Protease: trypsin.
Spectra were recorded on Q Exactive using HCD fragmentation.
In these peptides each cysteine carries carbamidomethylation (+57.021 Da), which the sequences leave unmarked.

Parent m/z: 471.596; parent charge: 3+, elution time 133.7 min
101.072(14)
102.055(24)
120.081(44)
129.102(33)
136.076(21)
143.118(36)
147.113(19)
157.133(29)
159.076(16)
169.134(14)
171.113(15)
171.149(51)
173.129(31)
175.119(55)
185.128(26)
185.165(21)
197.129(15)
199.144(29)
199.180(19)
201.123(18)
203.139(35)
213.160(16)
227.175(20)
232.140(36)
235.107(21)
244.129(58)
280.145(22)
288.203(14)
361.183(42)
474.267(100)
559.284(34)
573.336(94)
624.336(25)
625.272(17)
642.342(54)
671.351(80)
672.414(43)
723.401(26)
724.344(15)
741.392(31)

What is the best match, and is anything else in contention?
VVANEEVVVLEGR 0.99

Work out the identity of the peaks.
ion	m/z
y(4)	474.267
y(5)	573.336
y(1)	175.119
a(2)	171.149
y(3)	361.183
y(2)	232.140
b(2)	199.144
imm. E	102.055

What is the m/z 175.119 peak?
Ion y(1) is the peak at m/z 175.119: the last residue (R), charge 1+.